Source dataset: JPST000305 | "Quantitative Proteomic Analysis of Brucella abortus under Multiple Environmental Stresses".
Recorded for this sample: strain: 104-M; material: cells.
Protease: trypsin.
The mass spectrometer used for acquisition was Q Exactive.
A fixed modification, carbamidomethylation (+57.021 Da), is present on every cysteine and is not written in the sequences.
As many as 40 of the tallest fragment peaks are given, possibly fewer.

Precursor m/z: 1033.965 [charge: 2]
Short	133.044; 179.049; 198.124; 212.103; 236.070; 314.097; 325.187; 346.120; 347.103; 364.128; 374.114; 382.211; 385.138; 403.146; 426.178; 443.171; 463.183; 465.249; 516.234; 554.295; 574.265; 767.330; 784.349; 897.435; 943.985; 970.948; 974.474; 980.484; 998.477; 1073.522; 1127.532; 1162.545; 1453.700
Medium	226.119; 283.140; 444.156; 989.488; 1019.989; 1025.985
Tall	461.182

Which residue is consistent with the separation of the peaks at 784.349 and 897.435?
The spacing comes out at 113.086. That corresponds to leucine or isoleucine (L/I), residue mass 113.084.

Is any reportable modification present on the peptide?
No, none.

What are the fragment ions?
179.049 (y1); 236.070 (y2); 364.128 (y3); 461.182 (y4); 574.265 (y5); 516.234 (b5); 784.349 (b8); 897.435 (b9); 998.477 (b10); 346.120 (y3-H2O); 347.103 (y3-NH3); 443.171 (y4-H2O); 444.156 (y4-NH3); 767.330 (b8-NH3); 1127.532 (b11-H2O); 198.124 (internal-PQ-CO); 212.103 (internal-PN); 226.119 (internal-PQ); 283.140 (internal-PQG); 325.187 (internal-PNL); 382.211 (internal-GPNL); 403.146 (internal-DDTA); 133.044 (immonium C(cam))

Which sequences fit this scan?
* IDDTAGPNLTFSTCLPQGC (0.99)

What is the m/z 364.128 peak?
The identity of the m/z 364.128 peak is y3: the last 3 residues (QGC), charge 1+.

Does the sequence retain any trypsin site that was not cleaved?
None.

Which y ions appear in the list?
y1, y2, y3, y4 and y5.